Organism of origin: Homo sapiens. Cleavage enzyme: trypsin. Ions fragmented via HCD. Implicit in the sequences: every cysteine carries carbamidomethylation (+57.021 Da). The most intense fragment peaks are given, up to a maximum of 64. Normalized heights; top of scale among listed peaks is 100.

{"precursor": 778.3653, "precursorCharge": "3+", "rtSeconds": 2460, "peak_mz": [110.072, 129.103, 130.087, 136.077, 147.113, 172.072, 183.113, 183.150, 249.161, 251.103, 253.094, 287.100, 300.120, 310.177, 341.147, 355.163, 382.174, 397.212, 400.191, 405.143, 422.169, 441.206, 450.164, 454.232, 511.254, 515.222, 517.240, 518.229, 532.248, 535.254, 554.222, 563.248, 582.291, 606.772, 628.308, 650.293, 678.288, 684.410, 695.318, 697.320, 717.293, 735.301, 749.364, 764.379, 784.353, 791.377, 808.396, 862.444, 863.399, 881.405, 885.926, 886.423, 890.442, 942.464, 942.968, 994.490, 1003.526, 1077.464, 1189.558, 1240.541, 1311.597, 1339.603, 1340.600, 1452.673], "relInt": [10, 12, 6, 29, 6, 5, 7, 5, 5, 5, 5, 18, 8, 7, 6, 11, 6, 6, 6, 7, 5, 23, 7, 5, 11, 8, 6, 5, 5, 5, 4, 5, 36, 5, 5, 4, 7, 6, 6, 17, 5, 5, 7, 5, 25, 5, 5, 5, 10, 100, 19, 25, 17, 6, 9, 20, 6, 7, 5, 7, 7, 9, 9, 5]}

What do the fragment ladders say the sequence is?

The precursor appears at m/z 778.3653 with charge 3+; its neutral mass is 2332.074 Da.

y ladder, starting at 19.018 for water plus a proton, read from the C-terminus:
y1 147.113: +128.095 = K
y2 310.177: +163.064 = Y
y3 397.212: +87.035 = S
y4 454.232: +57.020 = G
y5 511.254: +57.022 = G
y6 582.291: +71.037 = A
y7 697.320: +115.029 = D
y8 784.353: +87.033 = S
y9 881.405: +97.052 = P
y10 994.490: +113.085 = L/I
Last y ion to whole peptide (MH+): 1338.59 = a stretch that the mass alone does not identify

The b-ion series, read from the N-terminus, with a start of 1.007 (one proton):
b? 172.072: +171.065 = tentatively G + N, order unknown
b? 287.100: +115.028 = D
b? 450.164: +163.064 = Y
b? 563.248: +113.084 = L/I
b? 1077.464: +514.216 = a stretch that the mass alone does not identify
b? 1339.603: +262.139 = tentatively V + Y, order unknown
b? 1452.673: +113.070 = L/I

Partial sequence: <171.065>DYL<514.216><262.139>LPSDAGGSYK. Each L may be isoleucine.

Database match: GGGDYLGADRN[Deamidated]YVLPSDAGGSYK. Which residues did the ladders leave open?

- GGG: calculated 171.064, observed 171.065
- GADRN[Deamidated]: calculated 514.214, observed 514.216
- YV: calculated 262.132, observed 262.139
Total: 2332.061 Da calculated, 2332.074 Da from the precursor.

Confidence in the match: secure
Assigned peaks: y(1) (147.113) | y(2) (310.177) | y(3) (397.212) | y(4) (454.232) | y(5) (511.254) | y(6) (582.291) | y(7) (697.320) | y(8) (784.353) | y(9) (881.405) | y(9)^2 (441.206) | y(10) (994.490) | y(14)^2 (764.379) | y(17)^2 (885.926) | y(18)^2 (942.464) | b(3) (172.072) | b(4) (287.100) | b(5) (450.164) | b(6) (563.248) | b(11) (1077.464) | b(13) (1339.603) | b(14) (1452.673) | y(1)-H2O (129.103) | y(1)-NH3 (130.087) | y(9)-H2O (863.399) | a(5) (422.169) | a(6) (535.254) | a(13) (1311.597) | SY internal (251.103) | PSD internal (300.120) | Imm-Y (136.077) | y(17)^2 isotope (886.423) | y(18)^2 isotope (942.968) | b(13) isotope (1340.600)